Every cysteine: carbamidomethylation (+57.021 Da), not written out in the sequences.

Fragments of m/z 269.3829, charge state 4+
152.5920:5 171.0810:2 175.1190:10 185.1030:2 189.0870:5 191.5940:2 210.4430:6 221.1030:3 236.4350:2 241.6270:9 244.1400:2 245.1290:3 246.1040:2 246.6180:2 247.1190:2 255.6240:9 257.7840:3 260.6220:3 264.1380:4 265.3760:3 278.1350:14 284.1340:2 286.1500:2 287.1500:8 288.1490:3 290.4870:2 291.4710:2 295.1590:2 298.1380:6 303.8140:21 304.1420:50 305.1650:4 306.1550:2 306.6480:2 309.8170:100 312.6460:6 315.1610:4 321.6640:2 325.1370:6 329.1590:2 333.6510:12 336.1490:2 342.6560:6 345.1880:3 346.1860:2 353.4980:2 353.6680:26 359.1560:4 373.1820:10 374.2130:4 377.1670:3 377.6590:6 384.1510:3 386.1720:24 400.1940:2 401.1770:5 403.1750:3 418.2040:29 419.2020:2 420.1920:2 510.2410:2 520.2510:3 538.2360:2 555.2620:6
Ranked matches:
1) FRSEHNER, firm, 99%
Explained intensity: 53% | Bonds covered: 6 of 7 | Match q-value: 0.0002 | Taxon: Toxoplasma gondii | Neutral mass: 1073.502 Da
Assigned peaks:
152.5920 5 b2^2
171.0810 2 ?
175.1190 10 y1
185.1030 2 ?
189.0870 5 ?
191.5940 2 ?
210.4430 6 ?
221.1030 3 ?
236.4350 2 ?
241.6270 9 ?
244.1400 2 int RS
245.1290 3 ?
246.1040 2 ?
246.6180 2 ?
247.1190 2 ?
255.6240 9 ?
257.7840 3 y6^3
260.6220 3 ?
264.1380 4 ?
265.3760 3 ?
278.1350 14 y4^2
284.1340 2 ?
286.1500 2 y2-H2O
287.1500 8 b2-NH3
288.1490 3 ?
290.4870 2 ?
291.4710 2 ?
295.1590 2 ?
298.1380 6 ?
303.8140 21 ?
304.1420 50 ?
305.1650 4 ?
306.1550 2 ?
306.6480 2 ?
309.8170 100 y7^3
312.6460 6 ?
315.1610 4 ?
321.6640 2 ?
325.1370 6 ?
329.1590 2 b5^2
333.6510 12 y5-H2O^2
336.1490 2 ?
342.6560 6 y5^2
345.1880 3 ?
346.1860 2 ?
353.4980 2 ?
353.6680 26 ?
359.1560 4 ?
373.1820 10 int RSE
374.2130 4 ?
377.1670 3 y6-H2O^2
377.6590 6 y6-NH3^2
384.1510 3 ?
386.1720 24 y6^2
400.1940 2 y3-H2O
401.1770 5 y3-NH3
403.1750 3 ?
418.2040 29 y3
419.2020 2 ?
420.1920 2 ?
510.2410 2 int RSEH
520.2510 3 b4
538.2360 2 y4-NH3
555.2620 6 y4

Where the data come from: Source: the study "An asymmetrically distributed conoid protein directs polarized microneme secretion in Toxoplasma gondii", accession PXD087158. The sample was obtained from Toxoplasma gondii ME49. The peptides result from digestion with trypsin.